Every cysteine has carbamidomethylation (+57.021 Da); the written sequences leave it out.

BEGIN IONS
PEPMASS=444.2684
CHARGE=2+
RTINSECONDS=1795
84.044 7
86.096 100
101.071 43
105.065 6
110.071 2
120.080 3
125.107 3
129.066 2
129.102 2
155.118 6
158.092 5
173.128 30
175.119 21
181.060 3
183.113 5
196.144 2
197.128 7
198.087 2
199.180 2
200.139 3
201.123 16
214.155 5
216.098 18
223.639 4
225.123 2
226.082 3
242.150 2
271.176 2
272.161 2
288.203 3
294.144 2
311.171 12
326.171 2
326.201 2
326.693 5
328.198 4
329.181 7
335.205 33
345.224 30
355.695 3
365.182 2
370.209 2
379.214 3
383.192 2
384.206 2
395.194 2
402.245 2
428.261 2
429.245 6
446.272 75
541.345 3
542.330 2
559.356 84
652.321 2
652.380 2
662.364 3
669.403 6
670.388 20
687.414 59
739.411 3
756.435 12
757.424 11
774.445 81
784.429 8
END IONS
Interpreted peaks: 175.119: y1+ +R, 288.203: y2+ +L, 345.224: y3+ +G, 446.272: y4+ +T, 223.639: y4++, 559.356: y5+ +L, 687.414: y6+ +Q, 774.445: y7+ +S, 201.123: b2+ +LS, 329.181: b3+ +Q, 158.092: y1-NH3+, 271.176: y2-NH3+, 328.198: y3-NH3+, 428.261: y4-H2O+, 429.245: y4-NH3+, 541.345: y5-H2O+, 542.330: y5-NH3+, 669.403: y6-H2O+, 670.388: y6-NH3+, 335.205: y6-H2O++, 756.435: y7-H2O+, 757.424: y7-NH3+, 379.214: y7-NH3++, 183.113: b2-H2O+, 311.171: b3-H2O+, 173.128: a2+, 198.087: int. SQ-H2O, 214.155: int. QL-CO, 216.098: int. SQ, 242.150: int. QL, 272.161: int. LTG, 84.044: immonium Q-NH3, 86.096: immonium L/I, 101.071: immonium Q
Suggested sequence: LSQLTGLR - 99%
Modified residues: none; Chemical formula: C38H70N12O12; Calculated mass: 886.5236 Da; Measured neutral mass: 886.522 Da; Order not shown by the fragments: none

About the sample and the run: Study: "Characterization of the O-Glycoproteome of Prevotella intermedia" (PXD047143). Species of origin: Prevotella intermedia ATCC 25611 = DSM 20706. The sample: strain: ATCC 25611. enzyme=trypsin. Instrument = Orbitrap Fusion Lumos.